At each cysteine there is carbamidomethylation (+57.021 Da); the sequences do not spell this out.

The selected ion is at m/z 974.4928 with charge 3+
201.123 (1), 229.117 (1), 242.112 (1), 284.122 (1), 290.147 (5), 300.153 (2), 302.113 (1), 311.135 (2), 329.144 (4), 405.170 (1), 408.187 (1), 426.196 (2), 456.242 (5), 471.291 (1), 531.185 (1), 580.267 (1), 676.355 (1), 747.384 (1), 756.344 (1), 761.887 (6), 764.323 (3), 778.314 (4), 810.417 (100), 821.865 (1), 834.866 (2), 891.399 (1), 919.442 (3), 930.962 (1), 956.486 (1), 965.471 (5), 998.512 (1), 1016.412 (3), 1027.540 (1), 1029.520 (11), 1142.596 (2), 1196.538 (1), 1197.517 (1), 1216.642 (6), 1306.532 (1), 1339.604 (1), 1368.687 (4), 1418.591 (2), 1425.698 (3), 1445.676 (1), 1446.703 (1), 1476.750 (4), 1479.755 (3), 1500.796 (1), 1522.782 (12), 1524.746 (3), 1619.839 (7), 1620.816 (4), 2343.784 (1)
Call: ISKCN[Deamidated]ELKSPGSPPGPELPIETALDDR
Match confidence: 45%
Close rivals: ISKCNELKSPGSPPGPELPIETALDDR picked at isotope +1 (40%)
A deamidated peptide is hard to tell from a heavier isotope of the unmodified one.
Precursor neutral mass: 2920.457 Da
Peak assignments for the leading candidate:
mz,ion
290.147,y2
405.170,y3
1029.520,y9
1142.596,y10
1368.687,y12
1425.698,y13
1522.782,y14
761.887,y14^2+
1619.839,y15
810.417,y15^2+
930.962,y18^2+
201.123,b2
965.471,y19-H2O^2+
956.486,b8-H2O
229.117,LD internal
242.112,SPG internal
284.122,GPE internal
300.153,ALD internal
329.144,SPGS internal

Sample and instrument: The material is from Homo sapiens. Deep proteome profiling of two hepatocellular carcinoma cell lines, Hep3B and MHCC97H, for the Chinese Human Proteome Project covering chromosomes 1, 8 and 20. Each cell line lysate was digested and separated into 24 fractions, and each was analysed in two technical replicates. The sample: run type: fraction series; strain: Hep3B; material: cells; health: hepatocellular carcinoma; method: Q Exactive, data-dependent LC-MS/MS; fraction: fraction 23. Dissociation method: HCD.